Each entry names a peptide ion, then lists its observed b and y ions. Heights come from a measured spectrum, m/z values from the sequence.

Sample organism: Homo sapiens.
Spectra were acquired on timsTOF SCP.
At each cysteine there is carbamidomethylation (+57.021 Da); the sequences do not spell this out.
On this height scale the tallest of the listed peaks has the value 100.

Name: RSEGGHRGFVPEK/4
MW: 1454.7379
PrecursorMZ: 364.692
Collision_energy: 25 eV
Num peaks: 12
276.155 40 y2
373.183 40 b3
373.208 93 y3
390.697 100 b7++
419.207 37 b8++
430.204 46 b4
472.277 25 y4
487.226 66 b5
492.742 79 b9++
542.276 59 b10++
542.288 55 y10++
624.285 31 b6

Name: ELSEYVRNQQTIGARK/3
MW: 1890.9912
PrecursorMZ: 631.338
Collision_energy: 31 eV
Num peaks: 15
243.134 53 b2
431.272 32 y4
459.209 20 b4
544.357 28 y5
586.336 48 y10++
622.272 59 b5
635.871 61 y11++
645.404 25 y6
717.402 33 y12++
759.881 36 b13++
773.463 21 y7
781.924 13 y13++
825.440 100 y14++
881.982 39 y15++
1348.649 21 b11

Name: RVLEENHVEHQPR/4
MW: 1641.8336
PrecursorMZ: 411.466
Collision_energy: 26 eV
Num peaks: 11
256.177 75 b2
269.148 64 y4++
272.172 82 y2
369.261 48 b3
383.204 75 y6++
400.230 57 y3
439.728 100 b7++
498.303 59 b4
537.289 48 y4
553.783 62 b9++
741.389 29 b6

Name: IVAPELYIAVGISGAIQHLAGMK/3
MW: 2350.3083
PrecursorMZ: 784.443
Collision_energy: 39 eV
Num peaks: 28
284.197 54 b3
335.175 63 y3
406.212 47 y4
510.292 34 b5
513.282 73 y10++
519.296 59 y5
556.798 46 y11++
613.340 100 y12++
623.376 31 b6
641.850 43 y13++
656.355 47 y6
691.385 66 y14++
726.903 82 y15++
783.445 67 y16++
784.413 65 y7
786.440 57 b7
864.977 37 y17++
897.497 32 y8
921.519 75 y18++
1025.556 15 y10
1034.567 62 y20++
1070.085 50 y21++
1112.588 5 y11
1282.694 38 y13
1381.762 34 y14
1383.788 46 b14
1452.799 6 y15
1567.909 23 b16

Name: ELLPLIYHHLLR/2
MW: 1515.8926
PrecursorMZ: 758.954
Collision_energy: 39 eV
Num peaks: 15
243.134 47 b2
288.203 58 y2
356.218 57 b3
401.287 61 y3
453.271 55 b4
538.346 80 y4
566.355 58 b5
675.405 55 y5
679.439 100 b6
838.468 31 y6
842.502 36 b7
951.552 37 y7
979.561 25 b8
1064.636 41 y8
1161.689 6 y9

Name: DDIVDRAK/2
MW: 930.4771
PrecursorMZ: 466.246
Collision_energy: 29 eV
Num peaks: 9
231.061 50 b2
344.145 39 b3
374.251 67 y3
443.214 100 b4
489.278 49 y4
588.346 88 y5
701.430 87 y6
714.342 35 b6
816.457 25 y7

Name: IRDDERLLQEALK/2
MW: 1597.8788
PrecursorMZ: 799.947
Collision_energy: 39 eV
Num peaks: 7
270.192 69 b2
385.219 99 b3
500.246 100 b4
629.289 90 b5
701.419 57 y6
898.474 13 b7
1099.647 64 y9

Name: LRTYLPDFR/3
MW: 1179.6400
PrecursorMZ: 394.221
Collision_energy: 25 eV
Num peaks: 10
270.192 78 b2
322.187 82 y2
324.179 50 y5++
371.240 73 b3
437.214 43 y3
534.267 61 y4
534.285 100 y8++
534.303 64 b4
647.351 63 y5
647.388 66 b5

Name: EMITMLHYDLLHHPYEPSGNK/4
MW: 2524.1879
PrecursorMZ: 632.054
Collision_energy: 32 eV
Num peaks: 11
405.209 39 y4
446.214 59 y8++
502.262 85 y5
514.743 57 y9++
631.305 8 y6
719.347 100 b6
753.870 55 y13++
794.368 27 y7
817.895 75 b13++
891.421 74 y8
960.474 57 y16++

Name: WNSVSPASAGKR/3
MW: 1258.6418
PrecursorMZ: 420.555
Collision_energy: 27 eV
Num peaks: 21
259.656 22 y5++
295.174 8 y6++
301.130 14 b2
303.214 16 y2
343.701 23 y7++
360.235 23 y3
387.217 36 y8++
388.162 18 b3
431.272 20 y4
436.751 28 y9++
480.267 19 y10++
487.230 10 b4
518.305 100 y5
537.289 19 y11++
574.262 8 b5
589.342 28 y6
686.394 26 y7
742.352 15 b7
773.426 28 y8
872.495 8 y9
959.527 15 y10

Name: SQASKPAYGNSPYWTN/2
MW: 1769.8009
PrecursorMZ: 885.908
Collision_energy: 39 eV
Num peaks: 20
234.108 40 y2
287.135 100 b3
374.167 46 b4
420.188 53 y3
502.262 53 b5
599.315 30 b6
670.352 40 b7
680.304 73 y5
767.336 28 y6
833.415 53 b8
881.379 33 y7
890.437 34 b9
938.400 60 y8
1004.480 37 b10
1091.512 39 b11
1101.464 36 y9
1188.564 22 b12
1269.553 36 y11
1351.628 19 b13
1555.718 22 y14